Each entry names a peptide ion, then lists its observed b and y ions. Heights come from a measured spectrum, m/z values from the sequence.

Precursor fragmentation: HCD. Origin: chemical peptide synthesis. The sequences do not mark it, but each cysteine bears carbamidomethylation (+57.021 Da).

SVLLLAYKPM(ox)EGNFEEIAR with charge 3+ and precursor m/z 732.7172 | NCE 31
175.119 59 y1
187.108 100 b2
300.192 99 b3
309.166 7 y5(2+)
359.240 4 y3
382.701 4 y6(2+)
413.276 38 b4
468.233 11 y8(2+)
488.283 27 y4
526.360 5 b5
597.397 2 b6
606.272 9 y10(2+)
617.325 2 y5
654.798 55 y11(2+)
716.879 2 b13(2+)
718.846 16 y12(2+)
764.394 4 y6
800.377 12 y13(2+)
835.896 47 y14(2+)
854.934 2 b15(2+)
878.437 4 y7
892.438 33 y15(2+)
919.456 5 b16(2+)
935.458 14 y8
948.980 26 y16(2+)
985.608 1 b9
1005.522 17 y17(2+)
1055.056 1 y18(2+)
1064.501 18 y9
1132.643 3 b10
1211.536 1 y10
1308.589 50 y11
1599.747 1 y13

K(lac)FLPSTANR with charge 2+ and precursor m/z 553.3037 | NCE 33
175.119 7 y1
289.162 1 y2
323.169 7 y6(2+)
348.192 30 b2
360.199 1 y3
379.711 2 y7(2+)
461.247 1 y4
461.276 22 b3
548.279 5 y5
645.331 100 y6
758.416 39 y7
905.484 12 y8

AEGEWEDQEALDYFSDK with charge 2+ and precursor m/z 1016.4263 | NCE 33
147.113 22 y1
201.087 61 b2
258.108 65 b3
262.140 30 y2
349.172 87 y3
387.151 41 b4
496.240 91 y4
573.230 28 b5
659.304 100 y5
702.273 15 b6
774.330 82 y6
817.300 7 b7
887.415 53 y7
945.358 6 b8
958.452 83 y8
1074.401 8 b9
1087.494 53 y9
1215.553 23 y10
1330.580 80 y11
1459.622 74 y12
1645.702 31 y13
1831.766 6 y15